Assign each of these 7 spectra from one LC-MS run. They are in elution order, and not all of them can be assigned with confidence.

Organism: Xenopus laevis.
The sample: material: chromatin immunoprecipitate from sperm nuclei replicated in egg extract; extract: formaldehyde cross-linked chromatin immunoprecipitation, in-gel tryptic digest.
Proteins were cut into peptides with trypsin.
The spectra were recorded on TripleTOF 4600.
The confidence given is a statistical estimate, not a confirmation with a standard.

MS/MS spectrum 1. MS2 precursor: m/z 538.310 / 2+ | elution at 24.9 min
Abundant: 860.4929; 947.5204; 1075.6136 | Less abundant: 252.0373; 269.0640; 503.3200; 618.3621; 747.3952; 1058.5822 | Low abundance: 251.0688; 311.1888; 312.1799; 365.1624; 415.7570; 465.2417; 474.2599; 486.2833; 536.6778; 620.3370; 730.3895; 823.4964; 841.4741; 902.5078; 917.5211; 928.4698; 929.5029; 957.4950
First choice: KSIEDSLKR (probable, 90%)
Elemental formula: C45H82N14O16; Explained intensity: 73%; Cleavages seen: 5 of 8; Species: Xenopus laevis; Precursor neutral mass: 1074.605 Da
Peaks accounted for:
m/z 503.3200: y4
m/z 618.3621: y5
m/z 747.3952: y6
m/z 860.4929: y7
m/z 947.5204: y8
m/z 474.2599: y8 2+
m/z 929.5029: y8-H2O
m/z 1075.6136: prec

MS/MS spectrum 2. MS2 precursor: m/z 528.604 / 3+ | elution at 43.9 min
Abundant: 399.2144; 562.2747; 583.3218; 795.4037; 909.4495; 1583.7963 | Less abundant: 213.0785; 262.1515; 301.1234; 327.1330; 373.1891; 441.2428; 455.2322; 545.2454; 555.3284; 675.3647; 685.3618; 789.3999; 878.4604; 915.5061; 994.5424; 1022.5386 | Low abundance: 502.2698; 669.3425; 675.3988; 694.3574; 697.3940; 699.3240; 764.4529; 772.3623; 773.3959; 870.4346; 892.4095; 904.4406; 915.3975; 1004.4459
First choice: not identified
Precursor neutral mass: 1582.790 Da

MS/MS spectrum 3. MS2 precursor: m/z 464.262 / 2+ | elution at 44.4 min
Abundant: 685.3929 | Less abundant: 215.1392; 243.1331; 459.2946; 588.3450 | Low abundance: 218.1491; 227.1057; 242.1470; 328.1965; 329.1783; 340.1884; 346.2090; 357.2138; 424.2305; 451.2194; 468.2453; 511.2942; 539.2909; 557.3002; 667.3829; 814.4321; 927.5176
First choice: LEPELQAK (confident, 98%)
Elemental formula: C41H70N10O14; Explained intensity: 95%; Cleavages seen: 6 of 7; Species: Xenopus laevis; Precursor neutral mass: 926.509 Da
Peaks accounted for:
m/z 218.1491: y2
m/z 346.2090: y3
m/z 459.2946: y4
m/z 588.3450: y5
m/z 685.3929: y6
m/z 814.4321: y7
m/z 243.1331: b2
m/z 340.1884: b3
m/z 328.1965: y3-H2O
m/z 329.1783: y3-NH3
m/z 667.3829: y6-H2O
m/z 451.2194: b4-H2O
m/z 215.1392: a2
m/z 927.5176: prec
m/z 227.1057: internal EP
m/z 468.2453: internal PELQ

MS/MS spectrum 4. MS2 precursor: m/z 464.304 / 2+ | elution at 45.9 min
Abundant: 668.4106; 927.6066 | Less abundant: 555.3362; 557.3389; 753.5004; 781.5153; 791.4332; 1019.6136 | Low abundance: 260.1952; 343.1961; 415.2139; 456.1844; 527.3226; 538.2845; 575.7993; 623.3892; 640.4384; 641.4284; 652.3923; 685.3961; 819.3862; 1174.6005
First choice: no peptide assigned
Precursor neutral mass: 926.593 Da

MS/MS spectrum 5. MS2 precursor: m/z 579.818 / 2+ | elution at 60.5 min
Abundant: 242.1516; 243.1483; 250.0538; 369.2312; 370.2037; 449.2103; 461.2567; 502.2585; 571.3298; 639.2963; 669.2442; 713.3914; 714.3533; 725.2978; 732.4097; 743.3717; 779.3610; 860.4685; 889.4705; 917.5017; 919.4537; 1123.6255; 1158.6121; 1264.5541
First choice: IQGQYSLPPR (probable, 90%)
Elemental formula: C52H83N15O15; Explained intensity: 23%; Cleavages seen: 4 of 9; Species: Xenopus laevis; Precursor neutral mass: 1157.621 Da
Peaks accounted for:
m/z 369.2312: y3
m/z 732.4097: y6
m/z 860.4685: y7
m/z 242.1516: b2

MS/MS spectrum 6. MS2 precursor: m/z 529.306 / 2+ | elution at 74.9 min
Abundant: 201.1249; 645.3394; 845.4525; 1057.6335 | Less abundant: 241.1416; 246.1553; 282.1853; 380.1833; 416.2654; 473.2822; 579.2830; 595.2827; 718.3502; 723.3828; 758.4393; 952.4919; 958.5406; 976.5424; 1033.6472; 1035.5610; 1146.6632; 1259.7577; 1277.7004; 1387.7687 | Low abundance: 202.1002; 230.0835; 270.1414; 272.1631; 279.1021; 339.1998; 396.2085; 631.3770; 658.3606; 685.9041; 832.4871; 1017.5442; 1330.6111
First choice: unidentified
Precursor neutral mass: 1056.597 Da

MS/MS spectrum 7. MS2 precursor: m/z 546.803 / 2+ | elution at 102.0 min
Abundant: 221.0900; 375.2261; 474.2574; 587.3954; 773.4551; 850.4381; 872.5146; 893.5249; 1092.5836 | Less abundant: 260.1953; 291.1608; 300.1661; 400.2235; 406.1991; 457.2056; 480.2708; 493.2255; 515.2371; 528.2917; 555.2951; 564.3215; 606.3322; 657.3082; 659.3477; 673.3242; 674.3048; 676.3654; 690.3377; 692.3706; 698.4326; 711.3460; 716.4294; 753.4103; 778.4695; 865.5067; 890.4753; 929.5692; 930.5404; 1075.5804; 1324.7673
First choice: YGVGELVDLK (probable, 85%)
Elemental formula: C50H81N11O16; Explained intensity: 31%; Cleavages seen: 5 of 9; Precursor neutral mass: 1091.591 Da
Peaks accounted for:
m/z 260.1953: y2
m/z 375.2261: y3
m/z 716.4294: y6
m/z 773.4551: y7
m/z 872.5146: y8
m/z 221.0900: b2